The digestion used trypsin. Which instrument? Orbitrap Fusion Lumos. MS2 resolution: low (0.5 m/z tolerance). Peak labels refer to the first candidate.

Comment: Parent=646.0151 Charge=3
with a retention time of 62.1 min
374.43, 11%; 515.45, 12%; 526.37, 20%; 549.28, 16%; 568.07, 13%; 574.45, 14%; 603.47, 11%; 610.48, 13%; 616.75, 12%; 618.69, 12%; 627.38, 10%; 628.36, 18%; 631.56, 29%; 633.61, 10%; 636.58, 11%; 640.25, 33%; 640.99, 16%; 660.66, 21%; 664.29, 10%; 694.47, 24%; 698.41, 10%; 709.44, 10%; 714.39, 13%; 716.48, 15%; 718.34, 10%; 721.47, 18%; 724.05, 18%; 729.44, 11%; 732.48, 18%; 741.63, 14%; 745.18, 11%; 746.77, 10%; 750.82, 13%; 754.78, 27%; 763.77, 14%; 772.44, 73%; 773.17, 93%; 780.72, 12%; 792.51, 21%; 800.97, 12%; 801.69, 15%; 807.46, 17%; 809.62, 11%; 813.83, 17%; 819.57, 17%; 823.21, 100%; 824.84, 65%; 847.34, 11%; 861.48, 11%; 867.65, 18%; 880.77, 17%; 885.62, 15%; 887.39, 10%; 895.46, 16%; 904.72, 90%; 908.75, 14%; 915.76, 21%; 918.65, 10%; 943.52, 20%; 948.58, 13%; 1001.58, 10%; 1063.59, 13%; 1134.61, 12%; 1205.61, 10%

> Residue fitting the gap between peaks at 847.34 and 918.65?
Peak-to-peak difference 71.31; matches alanine (A), residue mass 71.04.

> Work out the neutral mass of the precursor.
The value is 1935.023 Da, the product of (m/z − 1.00728) and 3.

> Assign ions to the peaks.
* 887.39 = y8
* 724.05 = y13 2+
* 772.44 = y14 2+ +P
* 823.21 = y15 2+ +T
* 904.72 = y16 2+ +Y
* 847.34 = b7
* 918.65 = b8 +A
* 698.41 = y6-NH3
* 515.45 = y4 or y14 3+
* 640.25 = prec-H2O 3+

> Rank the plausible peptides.
KYTPEEVAMATVTALRR - near certain, 99%

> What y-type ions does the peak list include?
y8, y13, y14, y15 and y16.